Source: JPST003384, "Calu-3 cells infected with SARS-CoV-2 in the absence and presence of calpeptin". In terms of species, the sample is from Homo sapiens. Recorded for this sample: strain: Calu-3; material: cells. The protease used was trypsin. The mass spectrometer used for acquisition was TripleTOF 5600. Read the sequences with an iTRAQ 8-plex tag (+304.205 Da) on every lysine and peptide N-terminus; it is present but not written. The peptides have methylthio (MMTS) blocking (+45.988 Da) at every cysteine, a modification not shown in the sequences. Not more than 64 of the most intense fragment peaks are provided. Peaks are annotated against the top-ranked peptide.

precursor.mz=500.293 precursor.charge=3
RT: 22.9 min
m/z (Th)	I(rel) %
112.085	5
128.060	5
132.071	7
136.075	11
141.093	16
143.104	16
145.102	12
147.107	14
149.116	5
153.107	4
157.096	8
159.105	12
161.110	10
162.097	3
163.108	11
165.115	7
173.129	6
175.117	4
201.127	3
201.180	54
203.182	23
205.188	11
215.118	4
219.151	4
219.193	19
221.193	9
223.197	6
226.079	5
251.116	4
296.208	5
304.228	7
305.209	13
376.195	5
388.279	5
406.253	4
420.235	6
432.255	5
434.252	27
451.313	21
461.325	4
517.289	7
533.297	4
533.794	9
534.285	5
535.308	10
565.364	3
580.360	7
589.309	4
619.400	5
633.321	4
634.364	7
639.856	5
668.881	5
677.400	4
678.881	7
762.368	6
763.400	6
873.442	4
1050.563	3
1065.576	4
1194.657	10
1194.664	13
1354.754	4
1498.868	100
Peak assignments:
mz,ion
434.252,b1+
451.313,y1+
305.209,tag ion
535.308,b2+
517.289,b2-H2O+
580.360,y2+
634.364,b3+
763.400,b4+
112.085,R-NH3 immonium
406.253,a1+
Ranked matches:
  ETVEREK (highly likely, 90%)
Modifications: only the fixed ones
Formula: C50[13C]14H111N17[15N]2O21
Explained intensity: 17%
Backbone bonds with an ion: 6 of 6
Source protein: Ezrin (EZR, P15311)
Position in protein: 331-337
Taxon: Homo sapiens
Observed mass: 1497.857 Da